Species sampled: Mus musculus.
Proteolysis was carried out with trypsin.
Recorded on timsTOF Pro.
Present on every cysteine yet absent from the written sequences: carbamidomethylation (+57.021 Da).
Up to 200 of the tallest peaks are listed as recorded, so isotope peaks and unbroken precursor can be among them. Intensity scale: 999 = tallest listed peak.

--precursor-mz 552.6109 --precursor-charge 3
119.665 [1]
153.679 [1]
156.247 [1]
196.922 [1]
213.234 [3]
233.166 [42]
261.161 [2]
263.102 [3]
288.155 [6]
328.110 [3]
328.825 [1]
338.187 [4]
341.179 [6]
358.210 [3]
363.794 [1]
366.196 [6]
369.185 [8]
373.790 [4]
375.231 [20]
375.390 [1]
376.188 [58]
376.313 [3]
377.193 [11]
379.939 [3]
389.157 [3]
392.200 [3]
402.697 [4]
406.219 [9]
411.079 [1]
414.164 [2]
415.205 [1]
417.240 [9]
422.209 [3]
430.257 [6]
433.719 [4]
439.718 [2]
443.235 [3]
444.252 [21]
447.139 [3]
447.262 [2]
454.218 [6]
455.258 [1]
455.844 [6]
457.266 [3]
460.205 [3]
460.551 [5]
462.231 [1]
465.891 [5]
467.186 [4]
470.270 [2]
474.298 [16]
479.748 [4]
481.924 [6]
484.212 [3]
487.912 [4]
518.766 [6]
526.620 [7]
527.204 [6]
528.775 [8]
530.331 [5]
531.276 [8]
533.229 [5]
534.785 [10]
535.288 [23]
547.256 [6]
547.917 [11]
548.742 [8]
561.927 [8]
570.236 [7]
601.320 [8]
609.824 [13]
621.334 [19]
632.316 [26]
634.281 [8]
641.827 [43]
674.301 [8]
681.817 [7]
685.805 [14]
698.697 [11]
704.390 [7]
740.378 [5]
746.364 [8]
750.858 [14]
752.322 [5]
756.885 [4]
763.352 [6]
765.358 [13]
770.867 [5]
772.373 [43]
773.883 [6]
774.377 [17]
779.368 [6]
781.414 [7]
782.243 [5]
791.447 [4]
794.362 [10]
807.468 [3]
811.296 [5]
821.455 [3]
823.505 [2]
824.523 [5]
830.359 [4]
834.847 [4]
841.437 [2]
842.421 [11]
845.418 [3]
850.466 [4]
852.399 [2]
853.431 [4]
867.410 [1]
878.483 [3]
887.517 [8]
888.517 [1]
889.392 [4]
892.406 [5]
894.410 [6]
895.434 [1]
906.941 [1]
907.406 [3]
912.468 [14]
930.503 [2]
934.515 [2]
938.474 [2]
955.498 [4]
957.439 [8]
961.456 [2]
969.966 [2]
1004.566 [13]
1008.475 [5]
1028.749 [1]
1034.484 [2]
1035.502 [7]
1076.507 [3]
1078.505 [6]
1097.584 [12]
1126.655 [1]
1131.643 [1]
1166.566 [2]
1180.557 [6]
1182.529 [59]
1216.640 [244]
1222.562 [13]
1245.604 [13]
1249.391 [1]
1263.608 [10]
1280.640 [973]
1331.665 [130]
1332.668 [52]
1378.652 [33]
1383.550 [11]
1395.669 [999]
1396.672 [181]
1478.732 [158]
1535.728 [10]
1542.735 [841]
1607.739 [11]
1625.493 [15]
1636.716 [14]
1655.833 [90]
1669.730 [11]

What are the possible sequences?
* IFDPDRYQM[Oxidation]VISR [secure, 99%]

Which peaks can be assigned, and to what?
233.166 is a2, 261.161 is b2, 263.102 is int. FD, 358.210 is y3-NH3, 366.196 is y6-H2O^2, 369.185 is int. PDR, 375.231 is y3, 376.188 is b3, 377.193 is b3 iso1, 454.218 is b7^2, 465.891 is y11^3, 474.298 is y4, 484.212 is int. DPDR, 531.276 is precursor-CH4SO^3, 534.785 is y8^2, 621.334 is y5, 632.316 is y10-NH3^2, 763.352 is y12-NH3^2, 895.434 is y7-NH3, 912.468 is y7, 1004.566 is y8-CH4SO, 1035.502 is b8, 1166.566 is y9-NH3, 1182.529 is b9, 1216.640 is y10-CH4SO, 1263.608 is y10-NH3, 1280.640 is y10, 1331.665 is y11-CH4SO, 1332.668 is y11-CH4SO iso1, 1378.652 is y11-NH3, 1395.669 is y11, 1396.672 is y11 iso1, 1478.732 is y12-CH4SO, 1542.735 is y12